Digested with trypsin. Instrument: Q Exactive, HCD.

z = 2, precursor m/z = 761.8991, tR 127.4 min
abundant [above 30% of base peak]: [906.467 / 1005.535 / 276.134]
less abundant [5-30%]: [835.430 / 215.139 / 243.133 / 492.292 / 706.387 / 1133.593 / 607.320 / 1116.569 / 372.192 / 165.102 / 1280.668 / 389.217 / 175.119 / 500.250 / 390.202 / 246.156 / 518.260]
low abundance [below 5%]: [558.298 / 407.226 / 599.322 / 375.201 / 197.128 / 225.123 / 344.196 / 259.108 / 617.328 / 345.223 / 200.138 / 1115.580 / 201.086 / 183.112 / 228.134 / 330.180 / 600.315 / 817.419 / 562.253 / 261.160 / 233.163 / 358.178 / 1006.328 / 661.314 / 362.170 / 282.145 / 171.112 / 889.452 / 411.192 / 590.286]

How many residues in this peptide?
13 amino acid residues.

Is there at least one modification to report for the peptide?
None to report.

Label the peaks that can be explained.
175.119 [y1], 246.156 [y2], 345.223 [y3], 492.292 [y4], 607.320 [y5], 706.387 [y6], 835.430 [y7], 906.467 [y8], 1005.535 [y9], 1133.593 [y10], 1280.668 [y11], 243.133 [b2], 390.202 [b3], 518.260 [b4], 617.328 [b5], 590.286 [y5-NH3], 1115.580 [y10-H2O], 1116.569 [y10-NH3], 558.298 [y10-H2O^2], 225.123 [b2-H2O], 372.192 [b3-H2O], 500.250 [b4-H2O], 599.322 [b5-H2O], 215.139 [a2], 171.112 [int VA], 200.138 [int QV-CO], 201.086 [int AE], 228.134 [int QV], 233.163 [int LF-CO], 261.160 [int LF], 276.134 [int FQ], 362.170 [int VDF], 375.201 [int FQV], 389.217 [int LFQ]

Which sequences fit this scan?
ELFQVAEVDFVAR [99%]